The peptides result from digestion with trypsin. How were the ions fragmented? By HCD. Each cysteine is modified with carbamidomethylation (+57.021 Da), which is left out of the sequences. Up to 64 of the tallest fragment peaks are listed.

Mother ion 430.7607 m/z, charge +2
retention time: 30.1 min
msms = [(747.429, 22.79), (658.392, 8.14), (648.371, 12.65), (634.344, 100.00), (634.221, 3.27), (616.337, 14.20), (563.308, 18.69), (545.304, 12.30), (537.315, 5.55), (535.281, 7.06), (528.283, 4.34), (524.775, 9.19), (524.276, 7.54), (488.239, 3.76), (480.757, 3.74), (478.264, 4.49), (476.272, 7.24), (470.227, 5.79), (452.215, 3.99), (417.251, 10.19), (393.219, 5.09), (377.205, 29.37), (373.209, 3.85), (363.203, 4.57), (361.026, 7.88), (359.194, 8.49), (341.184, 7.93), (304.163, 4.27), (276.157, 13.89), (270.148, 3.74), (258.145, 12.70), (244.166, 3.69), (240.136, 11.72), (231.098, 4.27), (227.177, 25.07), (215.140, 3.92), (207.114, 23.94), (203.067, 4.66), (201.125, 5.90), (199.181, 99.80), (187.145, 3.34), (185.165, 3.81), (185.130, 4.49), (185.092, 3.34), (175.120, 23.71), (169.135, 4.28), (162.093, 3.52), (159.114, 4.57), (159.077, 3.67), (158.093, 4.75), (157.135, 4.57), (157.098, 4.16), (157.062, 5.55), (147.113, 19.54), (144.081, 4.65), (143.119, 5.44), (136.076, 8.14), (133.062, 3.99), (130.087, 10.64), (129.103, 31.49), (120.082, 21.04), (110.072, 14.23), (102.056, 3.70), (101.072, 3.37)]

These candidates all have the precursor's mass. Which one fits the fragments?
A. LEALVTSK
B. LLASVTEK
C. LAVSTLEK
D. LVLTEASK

Best fit: B

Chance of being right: 99%
Explained peaks: [(102.056, "imm E"), (129.103, "y1-H2O"), (130.087, "y1-NH3"), (147.113, "y1"), (157.135, "internal LA-CO"), (159.077, "internal AS"), (185.130, "internal LA"), (199.181, "a2"), (201.125, "internal VT"), (227.177, "b2"), (231.098, "internal TE"), (258.145, "y2-H2O"), (276.157, "y2"), (359.194, "y3-H2O"), (377.205, "y3"), (476.272, "y4"), (563.308, "y5"), (616.337, "y6-H2O"), (634.344, "y6"), (747.429, "y7")]